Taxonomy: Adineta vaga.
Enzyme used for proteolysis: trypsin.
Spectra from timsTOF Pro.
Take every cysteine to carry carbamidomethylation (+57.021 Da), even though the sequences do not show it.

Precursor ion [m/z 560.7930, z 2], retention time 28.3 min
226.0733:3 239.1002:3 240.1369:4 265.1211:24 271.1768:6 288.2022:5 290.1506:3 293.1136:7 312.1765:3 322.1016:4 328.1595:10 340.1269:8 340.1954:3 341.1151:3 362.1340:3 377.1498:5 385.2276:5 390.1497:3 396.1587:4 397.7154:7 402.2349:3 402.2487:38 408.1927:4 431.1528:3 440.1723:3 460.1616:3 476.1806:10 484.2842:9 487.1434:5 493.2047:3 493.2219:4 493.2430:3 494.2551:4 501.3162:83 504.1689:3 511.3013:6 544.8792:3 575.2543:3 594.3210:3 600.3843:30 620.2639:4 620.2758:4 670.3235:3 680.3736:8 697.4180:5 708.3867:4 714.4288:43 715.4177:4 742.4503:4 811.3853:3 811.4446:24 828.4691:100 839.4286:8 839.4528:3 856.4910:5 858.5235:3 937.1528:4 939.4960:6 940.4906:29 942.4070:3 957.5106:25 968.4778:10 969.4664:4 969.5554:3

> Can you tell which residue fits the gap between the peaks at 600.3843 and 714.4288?
A gap of 114.0445 fits asparagine (N), residue mass 114.0429.

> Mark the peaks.
y2	288.20
y3	402.25
y4	501.32
y5	600.38
y6	714.43
y7	828.47
y8	957.51
b2	293.11
b5	620.26
y2-NH3	271.18
y4-NH3	484.28
y7-NH3	811.44
y8-H2O	939.50
y8-NH3	940.49
b4-NH3	504.17
a2	265.12
NNV internal	328.16

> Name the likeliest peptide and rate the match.
YENNVVNIR (confidence 99%)

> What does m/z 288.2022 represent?
You are looking at y2 at m/z 288.2022, which corresponds to the last 2 residues (IR), charge 1+.

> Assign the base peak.
m/z 828.4691 corresponds to y7, i.e. the last 7 residues (NNVVNIR), charge 1+.